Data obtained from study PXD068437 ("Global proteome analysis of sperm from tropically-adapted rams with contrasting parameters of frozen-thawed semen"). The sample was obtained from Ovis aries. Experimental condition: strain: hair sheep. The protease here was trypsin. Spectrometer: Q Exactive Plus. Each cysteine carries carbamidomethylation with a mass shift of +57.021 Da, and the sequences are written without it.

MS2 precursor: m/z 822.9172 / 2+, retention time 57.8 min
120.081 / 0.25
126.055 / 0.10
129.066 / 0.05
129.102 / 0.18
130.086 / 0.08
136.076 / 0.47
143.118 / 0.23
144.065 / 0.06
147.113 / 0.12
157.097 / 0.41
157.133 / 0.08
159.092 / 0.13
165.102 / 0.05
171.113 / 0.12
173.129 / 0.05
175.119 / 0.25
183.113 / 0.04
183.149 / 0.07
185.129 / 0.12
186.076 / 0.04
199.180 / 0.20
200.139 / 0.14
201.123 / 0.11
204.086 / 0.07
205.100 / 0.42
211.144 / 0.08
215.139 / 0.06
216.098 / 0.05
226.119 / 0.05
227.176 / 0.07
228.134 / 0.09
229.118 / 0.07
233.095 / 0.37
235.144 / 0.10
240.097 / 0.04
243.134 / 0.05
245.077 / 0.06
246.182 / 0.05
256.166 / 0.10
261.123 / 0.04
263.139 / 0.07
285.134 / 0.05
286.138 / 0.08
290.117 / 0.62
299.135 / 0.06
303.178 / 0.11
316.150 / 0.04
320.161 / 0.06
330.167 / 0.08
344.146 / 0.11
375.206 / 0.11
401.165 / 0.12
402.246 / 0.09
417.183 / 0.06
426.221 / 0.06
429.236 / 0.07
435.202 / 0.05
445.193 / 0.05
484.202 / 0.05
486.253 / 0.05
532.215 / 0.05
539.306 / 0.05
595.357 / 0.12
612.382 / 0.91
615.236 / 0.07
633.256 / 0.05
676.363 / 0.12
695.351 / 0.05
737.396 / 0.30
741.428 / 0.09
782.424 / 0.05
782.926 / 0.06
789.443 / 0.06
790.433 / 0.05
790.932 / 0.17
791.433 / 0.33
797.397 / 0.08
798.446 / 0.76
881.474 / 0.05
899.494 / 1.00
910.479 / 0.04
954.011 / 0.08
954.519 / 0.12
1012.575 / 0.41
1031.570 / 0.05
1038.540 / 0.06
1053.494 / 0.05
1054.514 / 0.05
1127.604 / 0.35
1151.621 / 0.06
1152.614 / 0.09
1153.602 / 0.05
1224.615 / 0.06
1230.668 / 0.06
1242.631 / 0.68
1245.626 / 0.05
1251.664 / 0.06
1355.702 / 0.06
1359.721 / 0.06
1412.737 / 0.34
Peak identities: int GI-CO at 143.118 | int GI at 171.113 | y(1) at 175.119 | int PL-CO at 183.149 | int VQ-CO at 200.139 | int ID-CO at 201.123 | a(2) at 205.100 | int PL at 211.144 | int LT at 215.139 | int VQ at 228.134 | int ID at 229.118 | b(2) at 233.095 | int GID at 286.138 | b(3) at 290.117 | y(2) at 303.178 | int DLT at 330.167 | int IDD at 344.146 | int GIDD at 401.165 | y(3) at 402.246 | int MGID at 417.183 | int DDLT at 445.193 | y(5)-NH3 at 595.357 | y(5) at 612.382 | b(6) at 633.256 | y(6) at 741.428 | y(7) at 798.446 | y(8) at 899.494 | y(9) at 1012.575 | y(10) at 1127.604 | y(11)-H2O at 1224.615 | y(11) at 1242.631 | y(13) at 1412.737
ID: TMGIDDLTGEPLVQR (firm)
Modified residues: none | Chemical formula: C69H117N19O25S | Mass error: +0.6 ppm | Protein match: Adenylate kinase 3 (AK3, A0AC11DP60) | Protein positions: 147-161 | Precursor neutral mass: 1643.820 Da | Order taken from the database: T1-M2, P11-L12